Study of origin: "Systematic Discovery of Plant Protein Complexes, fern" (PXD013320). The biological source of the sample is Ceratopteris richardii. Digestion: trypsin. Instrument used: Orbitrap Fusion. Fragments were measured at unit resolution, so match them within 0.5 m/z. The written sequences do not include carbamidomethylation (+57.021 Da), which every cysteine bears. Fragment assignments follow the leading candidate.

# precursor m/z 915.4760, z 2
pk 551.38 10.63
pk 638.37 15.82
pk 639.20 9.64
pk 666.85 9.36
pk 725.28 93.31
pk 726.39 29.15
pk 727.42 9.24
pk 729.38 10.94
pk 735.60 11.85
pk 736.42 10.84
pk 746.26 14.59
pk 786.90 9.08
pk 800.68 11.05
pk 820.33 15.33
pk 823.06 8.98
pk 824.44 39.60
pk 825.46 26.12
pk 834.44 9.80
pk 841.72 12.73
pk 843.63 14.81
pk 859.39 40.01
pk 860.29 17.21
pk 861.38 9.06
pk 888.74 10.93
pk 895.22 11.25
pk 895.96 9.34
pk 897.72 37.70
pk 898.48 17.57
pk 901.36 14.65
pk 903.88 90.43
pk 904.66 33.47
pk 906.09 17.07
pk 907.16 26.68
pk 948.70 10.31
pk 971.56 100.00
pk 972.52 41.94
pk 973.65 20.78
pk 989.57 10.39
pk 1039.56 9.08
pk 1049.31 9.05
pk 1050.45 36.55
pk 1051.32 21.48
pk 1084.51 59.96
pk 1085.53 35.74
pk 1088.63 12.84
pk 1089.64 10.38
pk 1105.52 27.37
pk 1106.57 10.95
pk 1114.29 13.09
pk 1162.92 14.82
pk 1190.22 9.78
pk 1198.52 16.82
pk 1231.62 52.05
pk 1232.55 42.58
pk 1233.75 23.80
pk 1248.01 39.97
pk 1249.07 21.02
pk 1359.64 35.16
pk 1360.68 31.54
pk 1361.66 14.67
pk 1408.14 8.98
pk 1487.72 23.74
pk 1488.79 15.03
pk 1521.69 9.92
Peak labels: 551.38 is y(5) | 638.37 is y(6) | 725.28 is y(7) | 726.39 is y(7) isotope | 746.26 is b(7) | 824.44 is y(8) | 825.46 is y(8) isotope | 859.39 is b(8) | 860.29 is b(8) isotope | 971.56 is y(9) | 972.52 is y(9) isotope | 1084.51 is y(10) | 1085.53 is y(10) isotope | 1105.52 is b(10) | 1106.57 is b(10) isotope | 1231.62 is y(11) | 1232.55 is y(11) isotope | 1359.64 is y(12) | 1360.68 is y(12) isotope | 1487.72 is y(13) | 1488.79 is y(13) isotope
Candidate: AN(deam)GVQQFLFVSSAGIYK
Estimated confidence: 70%
Alternatives: ANGVQ(deam)QFLFVSSAGIYK (10%); ANGVQQ(deam)FLFVSSAGIYK (5%)
Protein match: NAD-dependent epimerase/dehydratase domain-containing protein (KP509_26G018800, A0A8T2RKH5)